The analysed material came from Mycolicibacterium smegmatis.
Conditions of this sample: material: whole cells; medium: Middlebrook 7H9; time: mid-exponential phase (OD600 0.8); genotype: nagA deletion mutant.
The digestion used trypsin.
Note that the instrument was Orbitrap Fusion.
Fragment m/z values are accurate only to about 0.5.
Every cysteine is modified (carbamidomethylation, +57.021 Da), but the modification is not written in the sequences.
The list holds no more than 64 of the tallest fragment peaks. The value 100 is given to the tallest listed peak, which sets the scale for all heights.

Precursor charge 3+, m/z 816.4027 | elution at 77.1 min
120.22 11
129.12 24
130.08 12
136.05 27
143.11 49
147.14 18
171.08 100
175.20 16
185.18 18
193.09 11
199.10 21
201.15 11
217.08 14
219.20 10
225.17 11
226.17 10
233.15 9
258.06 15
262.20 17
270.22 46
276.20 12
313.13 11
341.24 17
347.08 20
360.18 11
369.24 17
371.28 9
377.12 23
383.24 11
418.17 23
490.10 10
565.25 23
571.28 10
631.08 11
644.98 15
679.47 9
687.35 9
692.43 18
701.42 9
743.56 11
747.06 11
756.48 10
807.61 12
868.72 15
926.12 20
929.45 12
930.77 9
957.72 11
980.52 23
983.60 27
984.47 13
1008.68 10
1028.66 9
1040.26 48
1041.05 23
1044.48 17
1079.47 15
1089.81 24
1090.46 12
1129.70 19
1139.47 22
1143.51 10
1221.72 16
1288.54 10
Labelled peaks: 147.14 y1 +K | 276.20 y2 +E | 347.08 y3 +A | 418.17 y4 +A | 565.25 y5 +F | 868.72 y15²⁺ | 926.12 y16²⁺ +D | 983.60 y17²⁺ +D | 1040.26 y18²⁺ +I | 1089.81 y19²⁺ +V | 171.08 b2 +AV | 270.22 b3 +V | 369.24 b4 +V | 129.12 y1-H2O | 143.11 a2 | 341.24 a4
Peptide call: AVVVIDDEDRENEGDLIFAAEK - 0.99
Precursor error: -0.0 ppm | Bonds covered: 11 of 21 | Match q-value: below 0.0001 | Protein match: Riboflavin biosynthesis protein RibBA (ribAB, I7GAE8) | Location: 19-40 | Species: Mycolicibacterium smegmatis | Residues whose order the peaks leave open: A1-V2, E8-I17